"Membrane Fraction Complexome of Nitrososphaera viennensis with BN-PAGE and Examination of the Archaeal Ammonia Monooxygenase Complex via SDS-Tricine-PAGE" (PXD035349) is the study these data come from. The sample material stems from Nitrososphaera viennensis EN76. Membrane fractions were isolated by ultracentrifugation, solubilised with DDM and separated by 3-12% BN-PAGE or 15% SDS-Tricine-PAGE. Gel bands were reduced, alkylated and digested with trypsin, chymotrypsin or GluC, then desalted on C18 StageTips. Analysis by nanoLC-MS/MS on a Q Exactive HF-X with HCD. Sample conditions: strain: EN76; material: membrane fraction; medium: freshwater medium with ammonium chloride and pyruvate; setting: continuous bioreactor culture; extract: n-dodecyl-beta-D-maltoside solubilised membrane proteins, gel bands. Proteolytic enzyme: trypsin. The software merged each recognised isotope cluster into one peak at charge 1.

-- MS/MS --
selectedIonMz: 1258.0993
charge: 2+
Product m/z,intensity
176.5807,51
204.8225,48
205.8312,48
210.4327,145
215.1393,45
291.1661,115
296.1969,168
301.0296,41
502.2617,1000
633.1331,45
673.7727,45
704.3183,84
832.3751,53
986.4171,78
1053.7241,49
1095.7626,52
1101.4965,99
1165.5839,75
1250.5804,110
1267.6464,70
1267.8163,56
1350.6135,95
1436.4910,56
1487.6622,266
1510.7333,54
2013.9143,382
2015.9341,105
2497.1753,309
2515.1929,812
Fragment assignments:
291.1661  y3+ +SGK
502.2617  y5+ +PN
704.3183  y7+ +SD
832.3751  y9+ +GA
1350.6135  y15+
1487.6622  y16+ +H
1101.4965  y23++
215.1393  b2+ +LT
1165.5839  b11+
2013.9143  b21+
986.4171  y21-NH3++
296.1969  b3-H2O+
2515.1929  p+
Shortlist:
1. LTVVNDDSAIHTATSGTGASDPNSGK: 90%
Formula: C102H167N31O43
Calculated monoisotopic mass: 2514.1834 Da
Bonds covered: 8 of 25
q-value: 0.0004
Observed mass: 2514.184 Da